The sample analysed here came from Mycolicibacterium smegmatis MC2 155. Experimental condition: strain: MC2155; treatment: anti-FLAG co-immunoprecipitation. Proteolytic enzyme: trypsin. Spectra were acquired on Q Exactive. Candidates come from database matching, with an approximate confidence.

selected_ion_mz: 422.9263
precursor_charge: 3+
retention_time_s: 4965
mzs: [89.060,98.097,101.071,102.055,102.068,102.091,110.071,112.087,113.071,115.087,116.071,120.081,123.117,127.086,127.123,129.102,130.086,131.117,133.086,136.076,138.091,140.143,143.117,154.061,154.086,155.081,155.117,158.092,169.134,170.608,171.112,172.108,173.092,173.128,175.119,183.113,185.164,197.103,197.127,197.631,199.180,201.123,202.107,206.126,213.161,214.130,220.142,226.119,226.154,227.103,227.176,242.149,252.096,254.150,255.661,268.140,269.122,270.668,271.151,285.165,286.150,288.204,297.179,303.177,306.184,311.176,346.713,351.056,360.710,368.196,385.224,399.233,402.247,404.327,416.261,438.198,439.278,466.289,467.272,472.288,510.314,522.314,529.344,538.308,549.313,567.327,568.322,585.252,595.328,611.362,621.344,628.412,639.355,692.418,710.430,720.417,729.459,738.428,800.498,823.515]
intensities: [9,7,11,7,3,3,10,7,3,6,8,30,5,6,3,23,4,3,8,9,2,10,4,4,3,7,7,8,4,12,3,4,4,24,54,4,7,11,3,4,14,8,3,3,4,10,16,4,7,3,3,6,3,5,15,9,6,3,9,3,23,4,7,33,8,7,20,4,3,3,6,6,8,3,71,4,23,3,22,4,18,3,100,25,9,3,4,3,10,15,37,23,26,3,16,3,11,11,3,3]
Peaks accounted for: 101.071 = imm Q | 112.087 = imm R-NH3 | 127.086 = internal-GP-CO | 143.117 = internal-VA-CO | 155.081 = internal-GP | 158.092 = y1-NH3 | 169.134 = internal-PV-CO | 171.112 = internal-VA | 173.092 = internal-AT | 173.128 = internal-TV-CO | 175.119 = y1 | 183.113 = internal-TV-H2O | 185.164 = internal-VL-CO | 197.103 = b2-NH3 | 197.127 = internal-PV | 199.180 = internal-LI-CO | 201.123 = internal-TV | 213.161 = internal-VL | 214.130 = b2 | 227.176 = internal-LI | 242.149 = internal-IQ | 254.150 = internal-GPV | 271.151 = b3 | 285.165 = y2-H2O | 286.150 = y2-NH3 | 303.177 = y2 | 311.176 = b7-H2O²⁺ | 360.710 = b8-H2O²⁺ | 399.233 = y3-NH3 | 416.261 = y3 | 439.278 = a5 | 467.272 = b5 | 510.314 = a6 | 529.344 = y4 | 538.308 = b6 | 611.362 = a7 | 621.344 = b7-H2O | 628.412 = y5 | 639.355 = b7 | 710.430 = a8 | 720.417 = b8-H2O | 729.459 = y6 | 738.428 = b8 | 800.498 = y7
Matches: {"GRGPVATVLIQR": "99%"}
Calculated monoisotopic mass: 1265.7568 Da
Matched intensity: 65%
Bond coverage: 9 of 11
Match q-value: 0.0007
Protein match: Translation initiation factor IF-2 (infB, I7FJV9)
Measured neutral mass: 1265.757 Da
Residues whose order the peaks leave open: G1-R2, P4-V5